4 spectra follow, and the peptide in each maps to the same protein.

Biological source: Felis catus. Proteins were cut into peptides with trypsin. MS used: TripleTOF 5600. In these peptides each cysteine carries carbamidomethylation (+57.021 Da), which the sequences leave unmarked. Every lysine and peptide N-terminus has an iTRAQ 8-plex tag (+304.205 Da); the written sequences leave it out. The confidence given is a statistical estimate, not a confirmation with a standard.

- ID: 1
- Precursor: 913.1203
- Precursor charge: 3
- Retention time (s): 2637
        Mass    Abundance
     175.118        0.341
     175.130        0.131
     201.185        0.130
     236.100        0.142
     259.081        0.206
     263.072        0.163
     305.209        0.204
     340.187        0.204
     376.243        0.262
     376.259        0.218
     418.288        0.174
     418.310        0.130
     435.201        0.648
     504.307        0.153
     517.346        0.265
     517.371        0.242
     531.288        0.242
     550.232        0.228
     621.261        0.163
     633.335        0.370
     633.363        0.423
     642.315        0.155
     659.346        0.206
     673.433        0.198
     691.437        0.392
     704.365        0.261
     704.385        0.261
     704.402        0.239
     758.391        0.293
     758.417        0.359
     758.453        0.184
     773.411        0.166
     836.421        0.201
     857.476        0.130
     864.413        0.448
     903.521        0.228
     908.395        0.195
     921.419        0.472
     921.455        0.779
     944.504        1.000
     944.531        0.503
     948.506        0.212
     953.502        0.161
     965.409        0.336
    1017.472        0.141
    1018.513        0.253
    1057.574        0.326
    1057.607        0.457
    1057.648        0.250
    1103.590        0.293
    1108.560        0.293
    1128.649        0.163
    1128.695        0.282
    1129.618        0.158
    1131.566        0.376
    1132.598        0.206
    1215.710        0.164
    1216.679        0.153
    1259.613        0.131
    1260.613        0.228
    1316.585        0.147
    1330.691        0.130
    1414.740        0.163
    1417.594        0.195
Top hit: AQEACGPLEM(ox)DSALSVVQNLER - very high
Identified fragments: 175.118 y1, 305.209 whole tag, 340.187 int. PLE, 376.243 b1, 504.307 b2, 531.288 y4, 633.363 b3, 642.315 y5-NH3, 659.346 y5, 704.385 b4, 758.417 y6, 836.421 a5, 857.476 y7, 864.413 b5, 921.455 b6, 944.504 y8, 1017.472 y18^2, 1018.513 b7, 1057.607 y9, 1128.649 y10, 1131.566 b8, 1260.613 b9, 1330.691 y12

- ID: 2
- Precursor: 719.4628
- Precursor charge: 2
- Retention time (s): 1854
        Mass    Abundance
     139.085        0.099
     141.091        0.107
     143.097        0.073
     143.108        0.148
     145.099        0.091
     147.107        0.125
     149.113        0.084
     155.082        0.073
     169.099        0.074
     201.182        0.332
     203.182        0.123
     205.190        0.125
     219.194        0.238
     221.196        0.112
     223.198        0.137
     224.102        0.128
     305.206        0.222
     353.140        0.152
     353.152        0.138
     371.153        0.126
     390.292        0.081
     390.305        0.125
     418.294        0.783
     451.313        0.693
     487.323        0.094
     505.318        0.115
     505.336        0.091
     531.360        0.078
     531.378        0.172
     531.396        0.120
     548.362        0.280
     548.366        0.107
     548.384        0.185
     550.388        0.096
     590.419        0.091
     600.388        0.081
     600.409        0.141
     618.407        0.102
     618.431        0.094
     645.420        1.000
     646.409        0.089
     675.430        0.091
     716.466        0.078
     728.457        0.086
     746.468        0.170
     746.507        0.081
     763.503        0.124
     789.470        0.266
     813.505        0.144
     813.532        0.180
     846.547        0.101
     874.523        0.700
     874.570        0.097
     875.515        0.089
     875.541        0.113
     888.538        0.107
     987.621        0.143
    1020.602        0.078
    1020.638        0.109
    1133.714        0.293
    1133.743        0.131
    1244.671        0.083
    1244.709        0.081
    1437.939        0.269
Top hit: ISIGNVVK - very high
Identified fragments: 390.305 a1, 418.294 b1, 451.313 y1, 487.323 b2-H2O, 505.336 b2, 550.388 y2, 590.419 a3, 600.409 b3-H2O, 618.407 b3, 675.430 b4, 746.468 y4-NH3, 763.503 y4, 789.470 b5, 888.538 b6, 987.621 b7, 1020.638 y7

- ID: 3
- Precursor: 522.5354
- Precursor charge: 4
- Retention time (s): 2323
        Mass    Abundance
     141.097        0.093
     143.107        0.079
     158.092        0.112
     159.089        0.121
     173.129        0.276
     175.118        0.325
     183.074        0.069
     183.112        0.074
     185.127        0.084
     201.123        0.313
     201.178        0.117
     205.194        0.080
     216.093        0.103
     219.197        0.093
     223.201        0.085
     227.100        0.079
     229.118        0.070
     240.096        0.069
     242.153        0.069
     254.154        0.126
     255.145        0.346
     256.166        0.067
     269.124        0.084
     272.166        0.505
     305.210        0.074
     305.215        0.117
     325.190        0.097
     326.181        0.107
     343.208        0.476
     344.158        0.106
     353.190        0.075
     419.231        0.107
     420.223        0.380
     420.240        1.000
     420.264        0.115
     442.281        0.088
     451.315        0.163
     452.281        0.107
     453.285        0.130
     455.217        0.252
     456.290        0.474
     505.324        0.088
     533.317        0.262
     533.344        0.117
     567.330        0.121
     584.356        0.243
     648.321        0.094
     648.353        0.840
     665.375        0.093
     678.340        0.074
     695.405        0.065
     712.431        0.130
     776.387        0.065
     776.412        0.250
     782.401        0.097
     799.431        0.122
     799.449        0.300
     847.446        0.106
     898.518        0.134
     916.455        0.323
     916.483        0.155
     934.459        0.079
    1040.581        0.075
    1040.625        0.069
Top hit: DLDQASLAAVSQQLAPR - very high
Identified fragments: 158.092 y1-NH3, 173.129 int. SL-CO, 175.118 y1, 183.112 int. SL-H2O, 185.127 int. LA, 201.123 int. SL, 229.118 int. LD, 255.145 y2-NH3, 256.166 int. LAA, 305.215 whole tag, 326.181 y3-NH3, 343.208 y3, 344.158 int. SQQ, 420.240 b1, 456.290 y4, 505.324 a2, 533.317 b2, 567.330 y5-NH3, 584.356 y5, 648.353 b3, 776.412 b4, 782.401 y7-NH3, 799.449 y7, 847.446 b5, 898.518 y8, 916.455 b6-H2O, 1040.581 y10

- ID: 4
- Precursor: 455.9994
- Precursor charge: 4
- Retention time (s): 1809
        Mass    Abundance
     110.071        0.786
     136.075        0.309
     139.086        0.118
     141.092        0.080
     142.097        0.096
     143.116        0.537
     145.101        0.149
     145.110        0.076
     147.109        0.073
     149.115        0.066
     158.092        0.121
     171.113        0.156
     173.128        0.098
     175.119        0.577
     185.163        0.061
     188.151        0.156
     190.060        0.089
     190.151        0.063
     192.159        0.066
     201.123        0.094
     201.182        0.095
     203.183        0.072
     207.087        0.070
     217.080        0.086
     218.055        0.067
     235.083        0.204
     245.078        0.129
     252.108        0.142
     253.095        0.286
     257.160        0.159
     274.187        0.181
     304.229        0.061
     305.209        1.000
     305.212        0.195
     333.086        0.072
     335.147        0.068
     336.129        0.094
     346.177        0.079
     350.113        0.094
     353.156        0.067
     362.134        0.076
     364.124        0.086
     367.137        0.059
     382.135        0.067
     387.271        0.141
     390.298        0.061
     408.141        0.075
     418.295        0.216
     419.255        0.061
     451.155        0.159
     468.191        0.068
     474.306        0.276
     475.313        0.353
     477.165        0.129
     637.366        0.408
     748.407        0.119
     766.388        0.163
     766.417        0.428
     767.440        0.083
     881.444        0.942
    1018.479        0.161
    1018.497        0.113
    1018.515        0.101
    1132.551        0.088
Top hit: IGITNHDEYSLVR - very high
Identified fragments: 110.071 imm. H, 136.075 imm. Y, 143.116 int. GI-CO, 158.092 y1-NH3, 171.113 int. GI, 173.128 int. SL-CO, 175.119 y1, 201.123 int. SL, 217.080 int. DE-CO, 245.078 int. DE, 252.108 int. NH, 253.095 int. HD, 257.160 y2-NH3, 274.187 y2, 305.212 whole tag, 335.147 int. TNH-H2O, 353.156 int. TNH, 364.124 int. HDE-H2O, 367.137 int. NHD, 382.135 int. HDE, 387.271 y3, 390.298 a1, 408.141 int. DEY, 418.295 b1, 474.306 y4, 475.313 b2, 637.366 y5, 748.407 y6-H2O, 766.417 y6, 881.444 y7, 1018.497 y8, 1132.551 y9

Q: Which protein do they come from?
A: Talin 1 (TLN1, A0ABI7X3Y4).